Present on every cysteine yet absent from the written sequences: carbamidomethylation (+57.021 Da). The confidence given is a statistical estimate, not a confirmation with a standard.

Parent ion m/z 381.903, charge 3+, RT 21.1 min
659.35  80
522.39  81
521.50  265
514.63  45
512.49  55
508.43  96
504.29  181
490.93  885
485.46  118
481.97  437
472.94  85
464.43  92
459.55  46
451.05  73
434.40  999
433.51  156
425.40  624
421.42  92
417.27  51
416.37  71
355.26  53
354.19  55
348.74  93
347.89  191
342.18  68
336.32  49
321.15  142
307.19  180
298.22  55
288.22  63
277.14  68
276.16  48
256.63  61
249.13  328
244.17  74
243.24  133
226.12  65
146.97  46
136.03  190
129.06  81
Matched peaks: 129.06 = y1-H2O, 136.03 = imm(Y), 146.97 = y1, 226.12 = y2-H2O, 243.24 = y4^2+, 249.13 = a2, 277.14 = b2, 416.37 = b3-NH3, 425.40 = y7-H2O^2+, 433.51 = b3, 434.40 = y7^2+, 451.05 = b7^2+, 481.97 = y8-H2O^2+, 485.46 = y4, 490.93 = y8^2+, 659.35 = b5
Ranked matches:
  YIRPELKPK (confidence 0.99)
Modifications: none | Chemical formula: C54H90N14O13 | Calculated mass: 1142.6812 Da | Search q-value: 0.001 | Residues whose order the peaks leave open: P4-E5, L6-K7

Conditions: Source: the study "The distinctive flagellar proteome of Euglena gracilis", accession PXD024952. The origin of the sample is Euglena gracilis. Conditions of this sample: strain: Z1; medium: Hutner's medium; material: flagellar fraction. Protease for the digest: trypsin. Acquisition: CID on LTQ Orbitrap Velos. Low-resolution MS/MS; allow 0.5 m/z on fragment masses.